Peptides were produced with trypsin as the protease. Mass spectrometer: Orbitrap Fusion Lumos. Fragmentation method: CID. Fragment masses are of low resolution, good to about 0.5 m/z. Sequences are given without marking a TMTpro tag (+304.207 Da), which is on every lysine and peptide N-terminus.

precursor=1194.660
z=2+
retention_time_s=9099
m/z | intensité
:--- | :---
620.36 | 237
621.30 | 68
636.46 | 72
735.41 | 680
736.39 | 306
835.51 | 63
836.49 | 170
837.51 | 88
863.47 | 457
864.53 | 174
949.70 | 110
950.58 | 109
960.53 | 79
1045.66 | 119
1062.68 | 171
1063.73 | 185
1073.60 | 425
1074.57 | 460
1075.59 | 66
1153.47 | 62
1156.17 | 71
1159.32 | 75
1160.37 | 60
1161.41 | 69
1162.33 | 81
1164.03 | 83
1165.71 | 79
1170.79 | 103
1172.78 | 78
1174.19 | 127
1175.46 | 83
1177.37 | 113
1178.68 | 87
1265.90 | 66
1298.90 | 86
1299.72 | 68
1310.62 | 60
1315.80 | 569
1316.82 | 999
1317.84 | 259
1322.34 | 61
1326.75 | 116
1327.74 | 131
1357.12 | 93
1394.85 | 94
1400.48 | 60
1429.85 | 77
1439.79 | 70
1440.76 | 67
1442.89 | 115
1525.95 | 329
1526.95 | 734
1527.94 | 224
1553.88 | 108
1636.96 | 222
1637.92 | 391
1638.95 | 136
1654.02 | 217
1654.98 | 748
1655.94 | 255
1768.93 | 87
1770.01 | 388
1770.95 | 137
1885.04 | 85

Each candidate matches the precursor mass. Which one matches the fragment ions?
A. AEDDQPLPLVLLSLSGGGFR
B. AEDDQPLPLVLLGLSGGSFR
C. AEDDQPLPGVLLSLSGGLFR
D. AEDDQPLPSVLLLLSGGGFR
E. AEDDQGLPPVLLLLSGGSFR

Choice C, AEDDQPLPGVLLSLSGGLFR. Matched b and y ions per candidate: 10 for A, 10 for B, 17 for C, 11 for D and 12 for E.

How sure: secure
Peak identities:
y6 636.46
y8 836.49
y9 949.70
y10 1062.68
y13 1315.80
y15 1525.95
y16 1654.02
y17 1768.93
b3 620.36
b4 735.41
b5 863.47
b6 960.53
b7 1073.60
b8 1170.79
b10 1326.75
b11 1439.79
y16-NH3 1636.96
b8-NH3 1153.47
a5 835.51
y10-NH3 or a7 1045.66
b3 iso1 621.30
b4 iso1 736.39
y8 iso1 837.51
b5 iso1 864.53
b11 iso1 1440.76